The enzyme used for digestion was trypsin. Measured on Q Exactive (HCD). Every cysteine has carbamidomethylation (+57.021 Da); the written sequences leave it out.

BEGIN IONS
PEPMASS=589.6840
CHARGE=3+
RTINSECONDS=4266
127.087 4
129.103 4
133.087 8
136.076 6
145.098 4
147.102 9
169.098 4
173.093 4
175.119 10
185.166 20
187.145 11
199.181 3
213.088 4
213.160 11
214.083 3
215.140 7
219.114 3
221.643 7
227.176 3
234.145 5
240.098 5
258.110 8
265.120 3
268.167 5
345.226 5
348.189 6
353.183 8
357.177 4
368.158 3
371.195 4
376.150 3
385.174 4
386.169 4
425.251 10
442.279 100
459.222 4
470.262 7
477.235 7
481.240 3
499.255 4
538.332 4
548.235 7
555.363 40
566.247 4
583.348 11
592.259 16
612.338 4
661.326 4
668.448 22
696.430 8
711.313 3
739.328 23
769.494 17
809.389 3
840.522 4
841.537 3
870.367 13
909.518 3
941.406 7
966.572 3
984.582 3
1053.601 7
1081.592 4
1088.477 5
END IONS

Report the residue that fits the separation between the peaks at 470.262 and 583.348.
The residue mass of leucine or isoleucine (L/I) is 113.084, which matches the gap of 113.086.

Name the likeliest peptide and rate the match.
1) LVEQLLSGSATLLPAVR, 0.99

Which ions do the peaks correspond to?
169.098 = int(PA), 175.119 = y1, 185.166 = a2, 187.145 = int(TL-CO), 199.181 = int(LL-CO), 213.160 = b2, 215.140 = int(TL), 221.643 = y4++, 227.176 = int(LL), 240.098 = int(EQ-H2O), 258.110 = int(EQ), 268.167 = int(PAV), 345.226 = y3, 353.183 = int(EQL-H2O), 357.177 = int(VEQ), 371.195 = int(EQL), 425.251 = y4-NH3, 442.279 = y4, 470.262 = b4, 538.332 = y5-NH3, 555.363 = y5, 583.348 = b5, 668.448 = y6, 696.430 = b6, 769.494 = y7, 966.572 = y10-H2O, 984.582 = y10, 1053.601 = y11-H2O, 1081.592 = b11-H2O
Probably co-isolated: ATETYIFAMFDENSK [z=3] - 173.093 = b2, 234.145 = y2, 348.189 = y3, 477.235 = y4, 566.247 = b5, 592.259 = y5, 739.328 = y6, 870.367 = y7, 941.406 = y8, 1088.477 = y9